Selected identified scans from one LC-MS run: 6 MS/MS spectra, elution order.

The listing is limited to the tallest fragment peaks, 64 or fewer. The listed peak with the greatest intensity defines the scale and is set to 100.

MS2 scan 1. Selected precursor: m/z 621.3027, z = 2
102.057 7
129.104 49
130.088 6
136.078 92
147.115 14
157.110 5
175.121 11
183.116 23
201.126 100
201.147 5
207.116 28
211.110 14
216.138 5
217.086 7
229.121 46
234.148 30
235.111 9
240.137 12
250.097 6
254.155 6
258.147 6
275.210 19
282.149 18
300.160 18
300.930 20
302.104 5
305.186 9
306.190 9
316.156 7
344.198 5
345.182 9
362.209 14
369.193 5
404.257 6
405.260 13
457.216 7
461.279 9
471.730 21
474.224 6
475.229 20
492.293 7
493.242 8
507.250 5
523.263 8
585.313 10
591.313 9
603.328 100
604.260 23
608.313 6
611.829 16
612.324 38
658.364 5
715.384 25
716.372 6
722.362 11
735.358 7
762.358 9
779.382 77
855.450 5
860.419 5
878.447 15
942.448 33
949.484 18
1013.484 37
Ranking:
1. EVAYGNM[Oxidation]VQSK [almost certain]
Mods: oxidation on M7 | Explained intensity: 62% | Bond coverage: 9 of 10 | Measured neutral mass: 1240.591 Da | Order not shown by the fragments: E1-V2
Ions assigned:
102.057 7 a1+
129.104 49 y1-H2O+
130.088 6 y1-NH3+
136.078 92 immonium Y
147.115 14 y1+
157.110 5 ?
175.121 11 ?
183.116 23 ?
201.126 100 a2+
201.147 5 ?
207.116 28 int AY-CO
211.110 14 b2-H2O+
216.138 5 y2-H2O+
217.086 7 ?
229.121 46 b2+
234.148 30 y2+
235.111 9 int AY
240.137 12 ?
250.097 6 ?
254.155 6 ?
258.147 6 ?
275.210 19 ?
282.149 18 b3-H2O+
300.160 18 b3+
300.930 20 ?
302.104 5 ?
305.186 9 ?
306.190 9 ?
316.156 7 ?
344.198 5 y3-H2O+
345.182 9 y3-NH3+
362.209 14 y3+
369.193 5 ?
404.257 6 ?
405.260 13 ?
457.216 7 ?
461.279 9 y4+
471.730 21 y8++
474.224 6 ?
475.229 20 ?
492.293 7 ?
493.242 8 ?
507.250 5 y9++
523.263 8 ?
585.313 10 ?
591.313 9 ?
603.328 100 ?
604.260 23 ?
608.313 6 y5+
611.829 16 ?
612.324 38 ?
658.364 5 y6-CH4SO+
715.384 25 y7-CH4SO+
716.372 6 ?
722.362 11 y6+
735.358 7 ?
762.358 9 y7-NH3+
779.382 77 y7+
855.450 5 ?
860.419 5 ?
878.447 15 y8-CH4SO+
942.448 33 y8+
949.484 18 y9-CH4SO+
1013.484 37 y9+

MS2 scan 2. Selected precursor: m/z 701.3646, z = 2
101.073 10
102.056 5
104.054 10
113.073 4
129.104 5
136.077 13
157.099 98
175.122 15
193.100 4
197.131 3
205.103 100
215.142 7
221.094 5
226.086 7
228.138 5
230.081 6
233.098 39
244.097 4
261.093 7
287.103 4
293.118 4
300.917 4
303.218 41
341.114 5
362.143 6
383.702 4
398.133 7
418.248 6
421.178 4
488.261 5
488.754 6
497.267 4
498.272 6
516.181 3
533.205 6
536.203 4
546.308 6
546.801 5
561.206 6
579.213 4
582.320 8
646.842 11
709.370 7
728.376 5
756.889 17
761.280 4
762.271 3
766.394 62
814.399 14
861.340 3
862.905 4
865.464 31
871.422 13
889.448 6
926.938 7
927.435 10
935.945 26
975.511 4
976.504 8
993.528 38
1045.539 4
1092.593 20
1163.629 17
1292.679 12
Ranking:
1. ELNGVEYVHVDK [highly likely]
Mods: none | Explained intensity: 7% | Bond coverage: 3 of 11 | Measured neutral mass: 1400.715 Da | Order not shown by the fragments: E1-N3, G4-V5, E6-V8, H9-K12
Ions assigned:
101.073 10 ?
102.056 5 a1+
104.054 10 ?
113.073 4 ?
129.104 5 ?
136.077 13 immonium Y
157.099 98 ?
175.122 15 ?
193.100 4 ?
197.131 3 ?
205.103 100 ?
215.142 7 a2+
221.094 5 ?
226.086 7 ?
228.138 5 ?
230.081 6 ?
233.098 39 ?
244.097 4 ?
261.093 7 ?
287.103 4 ?
293.118 4 ?
300.917 4 ?
303.218 41 ?
341.114 5 ?
362.143 6 ?
383.702 4 ?
398.133 7 ?
418.248 6 ?
421.178 4 ?
488.261 5 ?
488.754 6 ?
497.267 4 ?
498.272 6 y4+
516.181 3 ?
533.205 6 ?
536.203 4 ?
546.308 6 ?
546.801 5 ?
561.206 6 ?
579.213 4 ?
582.320 8 ?
646.842 11 ?
709.370 7 ?
728.376 5 ?
756.889 17 ?
761.280 4 ?
762.271 3 ?
766.394 62 ?
814.399 14 ?
861.340 3 ?
862.905 4 ?
865.464 31 ?
871.422 13 y7-H2O+
889.448 6 y7+
926.938 7 ?
927.435 10 ?
935.945 26 ?
975.511 4 ?
976.504 8 ?
993.528 38 ?
1045.539 4 y9+
1092.593 20 ?
1163.629 17 ?
1292.679 12 ?

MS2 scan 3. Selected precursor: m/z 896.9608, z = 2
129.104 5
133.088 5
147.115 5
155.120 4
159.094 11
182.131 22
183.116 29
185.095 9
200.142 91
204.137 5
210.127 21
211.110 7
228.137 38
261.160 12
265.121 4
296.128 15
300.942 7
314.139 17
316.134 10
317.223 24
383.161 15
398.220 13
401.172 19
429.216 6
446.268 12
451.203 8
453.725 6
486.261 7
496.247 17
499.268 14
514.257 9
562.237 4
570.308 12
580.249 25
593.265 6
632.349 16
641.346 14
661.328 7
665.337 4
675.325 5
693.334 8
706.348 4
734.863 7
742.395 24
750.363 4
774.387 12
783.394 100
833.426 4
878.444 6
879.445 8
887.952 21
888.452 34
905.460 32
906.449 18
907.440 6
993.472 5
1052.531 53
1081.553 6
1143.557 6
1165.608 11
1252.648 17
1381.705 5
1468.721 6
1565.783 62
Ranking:
1. QVPSESIFYTAATHNK [almost certain]
Mods: none | Explained intensity: 68% | Bond coverage: 14 of 15 | Measured neutral mass: 1791.907 Da | Order not shown by the fragments: Q1-V2
Ions assigned:
129.104 5 y1-H2O+
133.088 5 ?
147.115 5 y1+
155.120 4 ?
159.094 11 ?
182.131 22 ?
183.116 29 ?
185.095 9 int PS
200.142 91 a2+
204.137 5 ?
210.127 21 b2-H2O+
211.110 7 b2-NH3+
228.137 38 b2+
261.160 12 y2+
265.121 4 int YT
296.128 15 int PSE-H2O
300.942 7 ?
314.139 17 int PSE
316.134 10 ?
317.223 24 ?
383.161 15 ?
398.220 13 y3+
401.172 19 int PSES
429.216 6 ?
446.268 12 ?
451.203 8 ?
453.725 6 ?
486.261 7 ?
496.247 17 ?
499.268 14 y4+
514.257 9 int PSESI
562.237 4 ?
570.308 12 y5+
580.249 25 ?
593.265 6 ?
632.349 16 ?
641.346 14 y6+
661.328 7 int PSESIF
665.337 4 ?
675.325 5 ?
693.334 8 ?
706.348 4 ?
734.863 7 y13++
742.395 24 y7+
750.363 4 ?
774.387 12 y14-H2O++
783.394 100 y14++
833.426 4 ?
878.444 6 ?
879.445 8 ?
887.952 21 precursor-H2O++
888.452 34 b8+
905.460 32 y8+
906.449 18 ?
907.440 6 ?
993.472 5 ?
1052.531 53 y9+
1081.553 6 ?
1143.557 6 ?
1165.608 11 y10+
1252.648 17 y11+
1381.705 5 y12+
1468.721 6 y13+
1565.783 62 y14+

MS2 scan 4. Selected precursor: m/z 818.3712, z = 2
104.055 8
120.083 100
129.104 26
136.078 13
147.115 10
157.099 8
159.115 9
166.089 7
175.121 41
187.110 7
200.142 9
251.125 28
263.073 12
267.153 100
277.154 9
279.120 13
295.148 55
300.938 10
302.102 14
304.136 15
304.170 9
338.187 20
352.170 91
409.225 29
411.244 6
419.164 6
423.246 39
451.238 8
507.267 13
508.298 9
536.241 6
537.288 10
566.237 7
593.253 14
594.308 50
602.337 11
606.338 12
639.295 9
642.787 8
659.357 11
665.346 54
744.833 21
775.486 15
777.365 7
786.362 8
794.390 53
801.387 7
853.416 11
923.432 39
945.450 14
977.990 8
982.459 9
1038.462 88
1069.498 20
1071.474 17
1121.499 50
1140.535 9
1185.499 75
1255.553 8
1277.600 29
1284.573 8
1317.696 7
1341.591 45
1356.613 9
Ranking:
1. FFGVM[Oxidation]DEEAGQAYR [almost certain]
Mods: oxidation on M5 | Explained intensity: 77% | Bond coverage: 13 of 13 | Measured neutral mass: 1634.728 Da | Order not shown by the fragments: none
Ions assigned:
104.055 8 immonium M
120.083 100 immonium F
129.104 26 int GV-CO
136.078 13 immonium Y
147.115 10 ?
157.099 8 int GV
159.115 9 ?
166.089 7 ?
175.121 41 y1+
187.110 7 ?
200.142 9 ?
251.125 28 ?
263.073 12 int M[Oxidation]D
267.153 100 a2+
277.154 9 ?
279.120 13 ?
295.148 55 b2+
300.938 10 ?
302.102 14 ?
304.136 15 int GVM[Oxidation]
304.170 9 int FGV
338.187 20 y2+
352.170 91 b3+
409.225 29 y3+
411.244 6 ?
419.164 6 int GVM[Oxidation]D
423.246 39 a4+
451.238 8 b4+
507.267 13 ?
508.298 9 ?
536.241 6 ?
537.288 10 y4+
566.237 7 ?
593.253 14 y10++
594.308 50 y5+
602.337 11 ?
606.338 12 ?
639.295 9 ?
642.787 8 y11++
659.357 11 ?
665.346 54 y6+
744.833 21 y13++
775.486 15 ?
777.365 7 y7-NH3+
786.362 8 ?
794.390 53 y7+
801.387 7 ?
853.416 11 ?
923.432 39 y8+
945.450 14 ?
977.990 8 ?
982.459 9 ?
1038.462 88 y9+
1069.498 20 ?
1071.474 17 ?
1121.499 50 y10-CH4SO+
1140.535 9 ?
1185.499 75 y10+
1255.553 8 ?
1277.600 29 y12-CH4SO+
1284.573 8 y11+
1317.696 7 ?
1341.591 45 y12+
1356.613 9 ?

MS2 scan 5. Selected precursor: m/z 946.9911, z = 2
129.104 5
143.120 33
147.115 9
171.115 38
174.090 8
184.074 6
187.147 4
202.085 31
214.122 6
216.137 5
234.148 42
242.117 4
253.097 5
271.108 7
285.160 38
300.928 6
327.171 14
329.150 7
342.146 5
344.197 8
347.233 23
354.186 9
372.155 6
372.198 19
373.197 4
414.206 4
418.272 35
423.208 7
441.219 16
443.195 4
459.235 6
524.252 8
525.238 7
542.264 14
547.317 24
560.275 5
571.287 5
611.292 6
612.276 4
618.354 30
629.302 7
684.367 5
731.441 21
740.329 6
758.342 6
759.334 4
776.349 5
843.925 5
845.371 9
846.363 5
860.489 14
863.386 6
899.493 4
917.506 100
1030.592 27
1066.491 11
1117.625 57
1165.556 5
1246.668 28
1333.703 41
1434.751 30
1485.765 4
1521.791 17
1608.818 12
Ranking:
1. AVNSSTSESIGELAEALSK [almost certain]
Mods: none | Explained intensity: 81% | Bond coverage: 17 of 18 | Measured neutral mass: 1891.968 Da | Order not shown by the fragments: A1-V2
Ions assigned:
129.104 5 y1-H2O+
143.120 33 a2+
147.115 9 y1+
171.115 38 b2+
174.090 8 int NS-CO
184.074 6 int NS-H2O
187.147 4 ?
202.085 31 int NS
214.122 6 int VN
216.137 5 y2-H2O+
234.148 42 y2+
242.117 4 ?
253.097 5 ?
271.108 7 ?
285.160 38 b3+
300.928 6 ?
327.171 14 ?
329.150 7 ?
342.146 5 ?
344.197 8 ?
347.233 23 y3+
354.186 9 b4-H2O+
372.155 6 ?
372.198 19 ?
373.197 4 ?
414.206 4 ?
418.272 35 y4+
423.208 7 ?
441.219 16 b5-H2O+
443.195 4 ?
459.235 6 ?
524.252 8 ?
525.238 7 ?
542.264 14 b6-H2O+
547.317 24 y5+
560.275 5 b6+
571.287 5 ?
611.292 6 ?
612.276 4 ?
618.354 30 y6+
629.302 7 b7-H2O+
684.367 5 ?
731.441 21 y7+
740.329 6 ?
758.342 6 b8-H2O+
759.334 4 ?
776.349 5 b8+
843.925 5 ?
845.371 9 b9-H2O+
846.363 5 b9-NH3+
860.489 14 y8+
863.386 6 b9+
899.493 4 y9-H2O+
917.506 100 y9+
1030.592 27 y10+
1066.491 11 ?
1117.625 57 y11+
1165.556 5 ?
1246.668 28 y12+
1333.703 41 y13+
1434.751 30 y14+
1485.765 4 ?
1521.791 17 y15+
1608.818 12 y16+

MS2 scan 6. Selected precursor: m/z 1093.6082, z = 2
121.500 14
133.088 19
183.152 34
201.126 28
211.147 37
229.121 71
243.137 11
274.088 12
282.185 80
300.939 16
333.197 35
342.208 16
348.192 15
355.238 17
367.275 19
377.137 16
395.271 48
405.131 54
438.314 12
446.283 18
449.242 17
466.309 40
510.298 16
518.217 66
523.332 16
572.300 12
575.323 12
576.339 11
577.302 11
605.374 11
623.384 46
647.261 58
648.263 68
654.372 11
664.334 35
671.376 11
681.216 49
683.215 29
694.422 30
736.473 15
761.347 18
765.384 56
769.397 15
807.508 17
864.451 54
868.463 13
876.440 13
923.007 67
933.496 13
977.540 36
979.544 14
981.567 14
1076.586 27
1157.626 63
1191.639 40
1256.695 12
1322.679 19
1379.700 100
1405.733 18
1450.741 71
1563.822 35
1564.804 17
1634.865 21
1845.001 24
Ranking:
1. EVIPLALAGMDVIVTSQTGSGK [almost certain]
Mods: none | Explained intensity: 56% | Bond coverage: 15 of 21 | Measured neutral mass: 2185.202 Da | Order not shown by the fragments: E1-V2, P4-L5, D11-V12, G19-K22
Ions assigned:
121.500 14 ?
133.088 19 ?
183.152 34 int IP-CO
201.126 28 a2+
211.147 37 int IP
229.121 71 b2+
243.137 11 ?
274.088 12 ?
282.185 80 int PLA
300.939 16 ?
333.197 35 ?
342.208 16 b3+
348.192 15 y4+
355.238 17 ?
367.275 19 ?
377.137 16 ?
395.271 48 int IPLA
405.131 54 ?
438.314 12 ?
446.283 18 ?
449.242 17 y5+
466.309 40 int PLALA
510.298 16 ?
518.217 66 ?
523.332 16 int PLALAG
572.300 12 ?
575.323 12 ?
576.339 11 ?
577.302 11 y6+
605.374 11 b6-H2O+
623.384 46 b6+
647.261 58 ?
648.263 68 ?
654.372 11 ?
664.334 35 y7+
671.376 11 ?
681.216 49 ?
683.215 29 ?
694.422 30 ?
736.473 15 b7+
761.347 18 ?
765.384 56 y8+
769.397 15 ?
807.508 17 b8+
864.451 54 y9+
868.463 13 ?
876.440 13 ?
923.007 67 y19++
933.496 13 ?
977.540 36 y10+
979.544 14 y20++
981.567 14 ?
1076.586 27 ?
1157.626 63 ?
1191.639 40 y12+
1256.695 12 ?
1322.679 19 y13+
1379.700 100 y14+
1405.733 18 ?
1450.741 71 y15+
1563.822 35 y16+
1564.804 17 ?
1634.865 21 y17+
1845.001 24 y19+

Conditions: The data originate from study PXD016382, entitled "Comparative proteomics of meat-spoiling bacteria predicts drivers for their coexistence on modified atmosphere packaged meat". Recorded for this sample: material: bacterial cells; medium: meat simulation medium; time: exponential growth phase. The proteins were cleaved with trypsin. Precursors were fragmented using HCD; instrument: Q Exactive HF-X.